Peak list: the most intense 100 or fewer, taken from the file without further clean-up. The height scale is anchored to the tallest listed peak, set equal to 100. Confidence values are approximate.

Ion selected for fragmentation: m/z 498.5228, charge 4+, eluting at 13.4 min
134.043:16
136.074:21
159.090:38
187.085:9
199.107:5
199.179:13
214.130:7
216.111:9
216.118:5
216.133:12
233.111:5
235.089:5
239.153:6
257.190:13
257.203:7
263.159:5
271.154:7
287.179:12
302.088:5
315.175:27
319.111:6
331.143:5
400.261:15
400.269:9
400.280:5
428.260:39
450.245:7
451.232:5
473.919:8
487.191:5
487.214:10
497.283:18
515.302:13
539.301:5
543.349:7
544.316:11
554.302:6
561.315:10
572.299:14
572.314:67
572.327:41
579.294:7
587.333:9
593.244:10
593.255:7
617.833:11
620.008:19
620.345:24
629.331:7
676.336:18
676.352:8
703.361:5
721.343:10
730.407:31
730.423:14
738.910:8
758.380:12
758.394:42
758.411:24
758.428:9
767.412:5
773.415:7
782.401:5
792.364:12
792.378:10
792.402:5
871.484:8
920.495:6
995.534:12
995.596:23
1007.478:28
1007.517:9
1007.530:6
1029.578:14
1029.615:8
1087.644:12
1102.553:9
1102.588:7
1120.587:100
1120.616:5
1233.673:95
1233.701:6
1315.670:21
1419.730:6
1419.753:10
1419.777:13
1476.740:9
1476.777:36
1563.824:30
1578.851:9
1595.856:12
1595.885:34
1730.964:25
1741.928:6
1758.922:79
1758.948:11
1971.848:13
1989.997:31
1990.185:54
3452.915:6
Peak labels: y1 134.043, imm. W 159.090, b2 214.130, int(SK) 216.133, y2 235.089, int(KK) 257.203, a3 287.179, b3 315.175, int(SGW) 331.143, int(LSKA) 400.261, a4 400.269, b4 428.260, y12+++ 473.919, b5 515.302, a6 544.316, b6-H2O 554.302, b6 572.314, y5 593.244, b17+++ 620.008, b17+++ isotope 620.345, y6 721.343, a7 730.407, y13++ 738.910, b7 758.394, y14-H2O++ 773.415, y14++ 782.401, y7 792.378, b8 871.484, y8 920.495, y9 1007.517, y10-H2O 1102.588, y10 1120.587, y11 1233.673, y12 1419.753, y13 1476.777, y14 1563.824
Assignment: RGTLSGWILSKAKKDDTD
Posterior probability: 99%
Close rivals: none
Monoisotopic mass: 1990.0484 Da
Precursor mass error: +6.9 ppm
Share of listed intensity explained: 48%
Protein's organism: Homo sapiens
Residues whose order the peaks leave open: R1-G2, K14-D16

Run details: Sample source (organism): Homo sapiens. Conditions of this sample: run type: fraction series; strain: IHW09061; material: HLA-homozygous B lymphoblastoid cells; medium: RPMI with 15% fetal bovine serum and sodium pyruvate; extract: HLA-DQ-bound peptides (SPVL3 antibody affinity eluate); fraction: RP-HPLC fraction 21. Data were acquired on peptides that had not been treated with a protease. The measurements were made on TripleTOF 5600.